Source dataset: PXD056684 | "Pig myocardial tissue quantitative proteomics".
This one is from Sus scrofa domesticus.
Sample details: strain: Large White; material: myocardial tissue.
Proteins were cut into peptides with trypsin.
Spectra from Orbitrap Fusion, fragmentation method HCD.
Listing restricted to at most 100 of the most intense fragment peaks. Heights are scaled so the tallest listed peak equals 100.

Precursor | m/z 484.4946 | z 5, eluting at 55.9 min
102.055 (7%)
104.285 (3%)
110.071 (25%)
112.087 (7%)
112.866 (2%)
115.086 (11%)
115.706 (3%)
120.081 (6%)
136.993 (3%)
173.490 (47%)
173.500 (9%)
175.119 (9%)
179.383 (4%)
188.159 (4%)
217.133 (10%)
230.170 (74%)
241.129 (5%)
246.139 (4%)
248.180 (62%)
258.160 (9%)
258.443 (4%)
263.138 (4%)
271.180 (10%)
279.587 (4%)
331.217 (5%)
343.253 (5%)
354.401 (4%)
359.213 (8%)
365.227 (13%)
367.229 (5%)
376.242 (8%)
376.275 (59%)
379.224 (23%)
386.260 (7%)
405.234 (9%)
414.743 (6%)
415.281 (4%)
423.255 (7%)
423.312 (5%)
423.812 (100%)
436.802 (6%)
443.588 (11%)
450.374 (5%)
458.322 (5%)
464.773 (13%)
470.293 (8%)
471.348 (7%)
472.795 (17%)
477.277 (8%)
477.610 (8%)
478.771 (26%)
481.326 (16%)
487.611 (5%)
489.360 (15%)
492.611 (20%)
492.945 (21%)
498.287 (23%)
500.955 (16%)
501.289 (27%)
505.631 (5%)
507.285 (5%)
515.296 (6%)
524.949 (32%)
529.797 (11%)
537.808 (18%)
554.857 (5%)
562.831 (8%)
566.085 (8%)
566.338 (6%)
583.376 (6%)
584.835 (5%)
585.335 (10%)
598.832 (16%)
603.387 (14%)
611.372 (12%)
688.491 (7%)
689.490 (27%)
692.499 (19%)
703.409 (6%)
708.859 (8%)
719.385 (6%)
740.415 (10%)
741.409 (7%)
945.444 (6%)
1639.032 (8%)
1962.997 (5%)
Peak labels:
y1 +K(+229.16) 376.275
y3^2+ +LK(+229.16) 423.812
y4^2+ +D 481.326
y5^2+ +F 554.857
y6^2+ +P 603.387
b1 +(+229.16)-E 359.213
b2^2+ +R 258.160
b4^2+ +LE 379.224
b5^2+ +A 414.743
b6^2+ +Q 478.771
b8^3+ +TR 405.234
b11^3+ +PFD 524.949
b2-NH3 498.287
b3-NH3 611.372
b4-NH3 740.415
b8-NH3^2+ 598.832
a1 331.217
immonium E 102.055
immonium R-NH3 112.087
immonium F 120.081
whole tag 230.170
Peptide call: (+229.16)-ERLEAQTRPFDLK(+229.16)K(+229.16)
Confidence in the match: good
Modified residues: a TMT 6/10/11-plex tag on the N-terminus, a TMT 6/10/11-plex tag on K13 and a TMT 6/10/11-plex tag on K14; Theoretical neutral mass: 2417.4363 Da; Mass error: +0.1 ppm; Share of listed intensity explained: 42%; Order not shown by the fragments: L3-E4, T7-R8, L12-K13